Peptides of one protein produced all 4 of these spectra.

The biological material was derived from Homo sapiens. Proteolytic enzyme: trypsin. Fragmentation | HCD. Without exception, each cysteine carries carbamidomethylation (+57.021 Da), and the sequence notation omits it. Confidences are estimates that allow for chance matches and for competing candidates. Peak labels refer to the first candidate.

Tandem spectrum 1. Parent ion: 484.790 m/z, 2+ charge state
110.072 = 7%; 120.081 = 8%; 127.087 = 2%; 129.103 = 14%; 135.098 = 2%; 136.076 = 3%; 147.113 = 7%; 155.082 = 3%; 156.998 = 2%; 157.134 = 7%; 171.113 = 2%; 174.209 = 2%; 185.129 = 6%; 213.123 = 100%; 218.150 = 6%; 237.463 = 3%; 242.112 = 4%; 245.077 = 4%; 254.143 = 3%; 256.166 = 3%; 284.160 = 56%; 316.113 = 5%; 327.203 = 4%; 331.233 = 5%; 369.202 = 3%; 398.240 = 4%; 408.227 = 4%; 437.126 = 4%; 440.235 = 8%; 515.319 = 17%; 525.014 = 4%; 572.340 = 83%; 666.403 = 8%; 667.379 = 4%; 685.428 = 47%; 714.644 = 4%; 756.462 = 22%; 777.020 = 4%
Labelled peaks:
b2	213.12
y6	572.34
b3	284.16
y7	685.43
y8	756.46
y5	515.32
y1-H2O	129.10
y1	147.11
y2	218.15
a2	185.13
y3	331.23
int GPS	242.11
a3	256.17
int GP	155.08
int LG	171.11
int GP-CO	127.09
Rank 1: [Acetyl]-GLALGPSLAK [high, 90%]

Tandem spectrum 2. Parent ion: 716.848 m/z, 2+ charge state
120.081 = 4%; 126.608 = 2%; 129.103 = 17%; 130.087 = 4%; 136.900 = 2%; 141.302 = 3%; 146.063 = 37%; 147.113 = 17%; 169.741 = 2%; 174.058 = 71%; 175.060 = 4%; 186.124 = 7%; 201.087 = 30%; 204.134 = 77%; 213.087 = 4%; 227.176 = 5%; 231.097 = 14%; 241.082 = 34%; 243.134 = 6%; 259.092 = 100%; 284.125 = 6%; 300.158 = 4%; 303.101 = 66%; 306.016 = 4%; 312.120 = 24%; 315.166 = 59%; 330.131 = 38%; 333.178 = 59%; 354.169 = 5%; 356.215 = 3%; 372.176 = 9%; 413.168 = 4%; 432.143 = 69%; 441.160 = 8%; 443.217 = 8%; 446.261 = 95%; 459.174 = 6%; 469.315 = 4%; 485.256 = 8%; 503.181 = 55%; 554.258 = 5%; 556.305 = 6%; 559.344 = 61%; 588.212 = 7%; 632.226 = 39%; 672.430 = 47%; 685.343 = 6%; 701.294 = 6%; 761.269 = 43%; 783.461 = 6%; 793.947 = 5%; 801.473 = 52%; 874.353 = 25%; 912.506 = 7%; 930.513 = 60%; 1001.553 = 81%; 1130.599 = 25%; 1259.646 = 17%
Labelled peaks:
int EE	259.09
y4	446.26
y9	1001.55
y2	204.13
b1	174.06
b3	432.14
b2	303.10
y5	559.34
y8	930.51
y3-H2O	315.17
y3	333.18
b4	503.18
y7	801.47
y6	672.43
b6	761.27
b5	632.23
int EEA	330.13
a1	146.06
int EE-H2O	241.08
int EA	201.09
b7	874.35
y10	1130.60
int EEA-H2O	312.12
y1-H2O	129.10
y1	147.11
y11	1259.65
int EE-CO	231.10
int EEL	372.18
int AEEL	443.22
y2-H2O	186.12
y8-H2O	912.51
int EEAE	459.17
y7-H2O	783.46
int EL	243.13
int LL	227.18
int EEL-H2O	354.17
y1-NH3	130.09
b1 M+1	175.06
int LEG	300.16
Rank 1: [Acetyl]-MEEAEELLLEGK [very high, 99%]

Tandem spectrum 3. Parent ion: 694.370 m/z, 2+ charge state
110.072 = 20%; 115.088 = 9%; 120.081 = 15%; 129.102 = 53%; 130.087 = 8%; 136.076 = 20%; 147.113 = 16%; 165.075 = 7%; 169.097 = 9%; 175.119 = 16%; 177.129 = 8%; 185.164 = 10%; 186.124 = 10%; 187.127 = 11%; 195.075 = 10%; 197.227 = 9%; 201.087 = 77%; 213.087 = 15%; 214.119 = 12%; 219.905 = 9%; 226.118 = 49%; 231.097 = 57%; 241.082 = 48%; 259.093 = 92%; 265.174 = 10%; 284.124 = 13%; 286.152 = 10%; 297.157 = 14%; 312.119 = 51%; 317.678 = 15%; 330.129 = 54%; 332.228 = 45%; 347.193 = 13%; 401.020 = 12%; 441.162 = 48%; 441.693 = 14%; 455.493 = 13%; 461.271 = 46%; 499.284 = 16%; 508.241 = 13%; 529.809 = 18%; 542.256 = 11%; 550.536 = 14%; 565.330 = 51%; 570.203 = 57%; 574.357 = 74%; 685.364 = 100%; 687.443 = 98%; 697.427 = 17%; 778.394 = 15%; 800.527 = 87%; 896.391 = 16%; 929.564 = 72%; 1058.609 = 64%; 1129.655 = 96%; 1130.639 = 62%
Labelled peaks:
p-H2O 2+	685.36
y6	687.44
y10	1129.66
b2	259.09
y7	800.53
int EA	201.09
y5	574.36
y8	929.56
y9	1058.61
b5-H2O	570.20
a2	231.10
b3	330.13
y1-H2O	129.10
b3-H2O	312.12
y10 2+	565.33
b4-H2O	441.16
b2-H2O	241.08
y4	461.27
y3	332.23
y9 2+	529.81
y1	147.11
int GK	186.12
y1-NH3	130.09
Rank 1: EEAEELLLEGKK [very high, 99%]

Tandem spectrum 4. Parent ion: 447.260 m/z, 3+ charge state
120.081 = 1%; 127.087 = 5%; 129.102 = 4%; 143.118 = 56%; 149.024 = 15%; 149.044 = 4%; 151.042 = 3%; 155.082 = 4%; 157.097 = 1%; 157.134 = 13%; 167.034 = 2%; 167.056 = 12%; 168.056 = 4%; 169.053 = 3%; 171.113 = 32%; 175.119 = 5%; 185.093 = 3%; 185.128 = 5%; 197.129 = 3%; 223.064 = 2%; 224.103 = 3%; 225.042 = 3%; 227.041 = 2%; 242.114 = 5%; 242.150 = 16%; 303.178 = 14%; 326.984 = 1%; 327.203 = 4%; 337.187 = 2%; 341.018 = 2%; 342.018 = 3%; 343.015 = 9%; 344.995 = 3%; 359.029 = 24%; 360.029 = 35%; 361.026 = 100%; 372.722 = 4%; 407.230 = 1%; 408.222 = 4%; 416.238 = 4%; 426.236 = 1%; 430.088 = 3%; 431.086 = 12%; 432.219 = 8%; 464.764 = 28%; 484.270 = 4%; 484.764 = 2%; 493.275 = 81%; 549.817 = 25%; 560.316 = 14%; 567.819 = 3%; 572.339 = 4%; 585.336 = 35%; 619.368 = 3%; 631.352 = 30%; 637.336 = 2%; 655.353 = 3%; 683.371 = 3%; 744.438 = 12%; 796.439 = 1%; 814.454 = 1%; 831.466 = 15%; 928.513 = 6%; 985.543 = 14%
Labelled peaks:
y9 2+	493.28
a2	143.12
y11 2+	585.34
b2	171.11
y5	631.35
y8 2+	464.76
y10 2+	549.82
b3	242.15
y7	831.47
y4	560.32
y9	985.54
y2	303.18
int LA-CO	157.13
y6	744.44
y3	432.22
y8	928.51
int LA	185.13
int GP-CO	127.09
y1	175.12
int GPS	242.11
int GP	155.08
y7 2+	416.24
y9-H2O 2+	484.27
y6 2+	372.72
int GPS-H2O	224.10
int PS	185.09
y9-NH3 2+	484.76
int PS-CO	157.10
y7-H2O 2+	407.23
Rank 1: GLALGPSLAKEQR [very high, 99%]

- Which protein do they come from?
  Zinc finger protein 408 (ZNF408, Q9H9D4).

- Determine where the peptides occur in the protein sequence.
  MEEAEELLLEGK (1-12), EEAEELLLEGKK (2-13), GLALGPSLAK (60-69), GLALGPSLAKEQR (60-72).

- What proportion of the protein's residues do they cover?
  They cover 26 of 720 residues (4%).